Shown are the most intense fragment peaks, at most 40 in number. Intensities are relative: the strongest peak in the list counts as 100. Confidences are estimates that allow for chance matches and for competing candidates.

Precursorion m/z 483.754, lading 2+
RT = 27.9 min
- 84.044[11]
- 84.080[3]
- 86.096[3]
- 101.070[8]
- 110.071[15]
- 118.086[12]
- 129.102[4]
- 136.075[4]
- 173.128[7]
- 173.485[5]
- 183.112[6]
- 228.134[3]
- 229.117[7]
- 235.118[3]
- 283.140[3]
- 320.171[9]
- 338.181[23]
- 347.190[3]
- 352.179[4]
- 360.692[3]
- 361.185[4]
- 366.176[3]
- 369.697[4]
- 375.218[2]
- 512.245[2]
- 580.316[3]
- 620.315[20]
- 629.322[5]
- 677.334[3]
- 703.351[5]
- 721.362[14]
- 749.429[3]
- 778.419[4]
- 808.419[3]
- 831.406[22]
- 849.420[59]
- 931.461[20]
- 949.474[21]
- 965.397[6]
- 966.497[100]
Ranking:
1. SLHPGQTQV: high
PTMs: none
Elemental formula: C41H67N13O14
Bond coverage: 4 of 8
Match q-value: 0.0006
Protein match: Telomerase protein component 1 (TEP1, Q99973)
Position in protein: 1254-1262
Organism: Homo sapiens
Order not shown by the fragments: S1-H3, P4-Q6
Assignments:
118.09,y1
347.19,y3
629.32,y6
338.18,b3
620.32,b6
721.36,b7
361.19,b7 2+
849.42,b8
228.13,y2-H2O
229.12,y2-NH3
183.11,b2-H2O
320.17,b3-H2O
703.35,b7-H2O
352.18,b7-H2O 2+
831.41,b8-H2O
173.13,a2
966.50,prec
235.12,int. HP
283.14,int. PGQ
512.25,int. PGQTQ
84.04,Q-NH3 immonium
86.10,L/I immonium
101.07,Q immonium
110.07,H immonium

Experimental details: Taxonomy: Homo sapiens. Take into account that no protease digestion was applied to these peptides. Run on Orbitrap Fusion.